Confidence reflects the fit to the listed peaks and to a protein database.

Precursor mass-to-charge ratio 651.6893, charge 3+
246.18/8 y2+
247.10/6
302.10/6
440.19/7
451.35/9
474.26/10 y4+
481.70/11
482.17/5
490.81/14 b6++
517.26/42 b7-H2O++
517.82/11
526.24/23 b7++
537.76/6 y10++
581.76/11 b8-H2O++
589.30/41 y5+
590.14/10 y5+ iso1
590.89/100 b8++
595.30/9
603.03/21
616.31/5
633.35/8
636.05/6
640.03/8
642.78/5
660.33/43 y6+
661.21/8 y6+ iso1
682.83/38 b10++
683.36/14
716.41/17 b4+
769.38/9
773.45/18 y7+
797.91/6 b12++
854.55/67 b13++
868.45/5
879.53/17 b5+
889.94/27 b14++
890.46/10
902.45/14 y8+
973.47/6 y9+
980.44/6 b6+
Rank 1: (tmtpro)-NIALYTAELADDLAR (99%)
Modifications: a TMTpro tag on the N-terminus
Molecular formula: C80[13C]7H142N20[15N]2O28
Intensity explained: 77%
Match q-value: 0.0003
Neutral mass: 1952.046 Da
Order taken from the database: N1-L4

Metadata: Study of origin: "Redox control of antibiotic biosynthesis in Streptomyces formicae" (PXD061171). Organism of origin: Streptomyces formicae. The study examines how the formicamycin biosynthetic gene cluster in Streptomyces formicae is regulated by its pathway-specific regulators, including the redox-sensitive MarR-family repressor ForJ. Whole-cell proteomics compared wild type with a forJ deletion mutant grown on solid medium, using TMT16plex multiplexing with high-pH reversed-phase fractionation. Sample conditions: material: whole-cell biomass; medium: SFM agar; time: 5 days growth. The proteins were cleaved with trypsin. MS/MS on Orbitrap Eclipse, fragmentation by CID. The fragment scans are low resolution (about ±0.5 m/z).